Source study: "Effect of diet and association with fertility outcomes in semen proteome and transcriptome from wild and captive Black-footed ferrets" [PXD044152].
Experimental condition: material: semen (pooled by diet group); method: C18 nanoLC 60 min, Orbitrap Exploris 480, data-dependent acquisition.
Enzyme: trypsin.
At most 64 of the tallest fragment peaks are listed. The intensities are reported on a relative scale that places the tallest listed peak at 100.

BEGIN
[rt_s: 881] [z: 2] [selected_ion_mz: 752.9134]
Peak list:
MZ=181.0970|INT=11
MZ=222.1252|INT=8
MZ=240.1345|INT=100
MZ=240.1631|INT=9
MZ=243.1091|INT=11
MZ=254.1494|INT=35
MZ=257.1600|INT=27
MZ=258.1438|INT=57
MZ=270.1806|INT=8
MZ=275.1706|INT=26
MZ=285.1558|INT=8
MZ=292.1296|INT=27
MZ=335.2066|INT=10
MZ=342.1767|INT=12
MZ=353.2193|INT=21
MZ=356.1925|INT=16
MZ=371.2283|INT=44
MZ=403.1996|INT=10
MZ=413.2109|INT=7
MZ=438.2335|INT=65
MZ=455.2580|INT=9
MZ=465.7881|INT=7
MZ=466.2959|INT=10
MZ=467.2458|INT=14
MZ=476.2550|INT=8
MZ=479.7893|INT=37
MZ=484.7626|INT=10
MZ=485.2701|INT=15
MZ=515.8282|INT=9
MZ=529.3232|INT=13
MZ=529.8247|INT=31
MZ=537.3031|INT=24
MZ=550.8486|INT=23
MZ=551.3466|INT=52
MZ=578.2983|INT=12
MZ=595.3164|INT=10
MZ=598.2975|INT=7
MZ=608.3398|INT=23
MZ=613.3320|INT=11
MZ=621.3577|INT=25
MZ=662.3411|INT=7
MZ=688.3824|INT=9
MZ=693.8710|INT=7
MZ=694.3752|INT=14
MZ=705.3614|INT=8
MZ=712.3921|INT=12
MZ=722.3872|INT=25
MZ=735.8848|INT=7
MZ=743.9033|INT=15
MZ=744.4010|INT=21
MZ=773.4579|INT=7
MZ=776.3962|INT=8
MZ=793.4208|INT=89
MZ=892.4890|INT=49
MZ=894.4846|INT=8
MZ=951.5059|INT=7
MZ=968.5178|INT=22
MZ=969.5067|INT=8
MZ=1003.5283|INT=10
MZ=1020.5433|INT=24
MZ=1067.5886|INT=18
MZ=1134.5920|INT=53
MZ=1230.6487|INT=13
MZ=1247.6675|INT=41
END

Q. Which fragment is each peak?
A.
| m/z | ion |
|---|---|
| 240.1345 | b(2)-H2O+ |
| 793.4208 | y(7)+ |
| 438.2335 | y(3)+ |
| 258.1438 | b(2)+ |
| 1134.5920 | y(10)+ |
| 892.4890 | y(8)+ |
| 371.2283 | b(3)+ |
| 1247.6675 | y(11)+ |
| 257.1600 | y(2)-H2O+ |
| 292.1296 | int. YQ |
| 275.1706 | y(2)+ |
| 722.3872 | y(6)+ |
| 537.3031 | y(4)+ |
| 1020.5433 | y(9)+ |
| 608.3398 | y(5)+ |
| 968.5178 | b(9)+ |
| 353.2193 | b(3)-H2O+ |
| 744.4010 | p-NH3++ |
| 1067.5886 | b(10)+ |
| 356.1925 | int. LNQ |
| 485.2701 | b(4)+ |
| 743.9033 | p-H2O++ |
| 1230.6487 | b(11)+ |
| 342.1767 | int. NQV |
| 712.3921 | b(6)+ |
| 243.1091 | int. NQ |
| 613.3320 | b(5)+ |
| 484.7626 | b(9)++ |
| 1003.5283 | y(9)-NH3+ |
| 595.3164 | b(5)-H2O+ |
| 455.2580 | int. LNQV |
| 688.3824 | y(12)++ |
| 776.3962 | y(7)-NH3+ |
| 285.1558 | int. VAN |
| 705.3614 | y(6)-NH3+ |
| 476.2550 | b(9)-NH3++ |
| 413.2109 | int. NQVA |

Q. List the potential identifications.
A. {"EKLNQVANAVYQK": "90%"}

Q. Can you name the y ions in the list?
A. y2, y3, y4, y5, y6, y7, y8, y9, y10, y11 and y12.

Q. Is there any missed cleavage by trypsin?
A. Missed cleavages: 1; C-terminal to K2.